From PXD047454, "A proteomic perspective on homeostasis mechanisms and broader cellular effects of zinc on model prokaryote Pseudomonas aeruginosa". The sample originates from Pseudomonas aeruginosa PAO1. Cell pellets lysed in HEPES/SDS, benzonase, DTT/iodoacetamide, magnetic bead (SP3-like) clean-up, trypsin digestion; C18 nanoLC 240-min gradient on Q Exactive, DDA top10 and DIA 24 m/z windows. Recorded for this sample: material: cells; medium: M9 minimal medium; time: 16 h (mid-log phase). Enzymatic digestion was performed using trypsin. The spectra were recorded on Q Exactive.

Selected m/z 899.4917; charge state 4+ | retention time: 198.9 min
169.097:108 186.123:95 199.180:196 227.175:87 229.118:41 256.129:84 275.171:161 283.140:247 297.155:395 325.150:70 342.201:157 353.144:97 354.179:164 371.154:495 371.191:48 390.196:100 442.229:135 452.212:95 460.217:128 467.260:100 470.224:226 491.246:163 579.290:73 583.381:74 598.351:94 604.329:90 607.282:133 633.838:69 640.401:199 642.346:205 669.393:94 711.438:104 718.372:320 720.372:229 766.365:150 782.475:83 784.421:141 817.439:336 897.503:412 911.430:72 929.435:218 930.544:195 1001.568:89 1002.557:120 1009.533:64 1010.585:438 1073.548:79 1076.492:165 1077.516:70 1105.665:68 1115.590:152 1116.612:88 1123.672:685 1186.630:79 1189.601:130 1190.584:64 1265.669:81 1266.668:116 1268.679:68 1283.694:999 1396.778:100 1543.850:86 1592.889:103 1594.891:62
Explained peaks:
* 275.171 = y3 +GAK
* 390.196 = y4 +D
* 491.246 = y5 +T
* 604.329 = y6 +L
* 718.372 = y7 +N
* 817.439 = y8 +V
* 1001.568 = y10 +AL
* 1186.630 = y12 +AN
* 1283.694 = y13 +P
* 642.346 = y13++
* 1396.778 = y14 +L
* 1543.850 = y15 +F
* 227.175 = b2 +LI
* 342.201 = b3 +D
* 669.393 = b7
* 784.421 = b8 +D
* 897.503 = b9 +L
* 1010.585 = b10 +L
* 1123.672 = b11 +L
* 1592.889 = b16
* 1266.668 = y13-NH3
* 633.838 = y13-NH3++
* 1105.665 = b11-H2O
* 199.180 = a2
* 169.097 = int. PA
* 186.123 = int. GK
* 229.118 = int. ID
* 256.129 = int. PGT
* 283.140 = int. PAN
* 297.155 = int. PAQ
* 354.179 = int. PANA
* 371.154 = int. PGTD
* 371.191 = int. IDAA
* 460.217 = int. PAQY
* 467.260 = int. PANAL
* 470.224 = int. PGTDV
* 720.372 = int. PAQYFL
Proposed peptide: LIDAAGKDLLLPGTDVPAQYFLPANALVNLTDGAK
Conf.: 0.99
Chemical formula: C164H264N40O50
Calculated mass: 3593.9345 Da
Precursor mass error: +0.9 ppm
Share of listed intensity explained: 72%
Bonds covered: 19 of 34
Protein: DNA-directed RNA polymerase subunit beta' (rpoC, Q9HWC9)
Location: 1080-1114
Precursor neutral mass: 3593.938 Da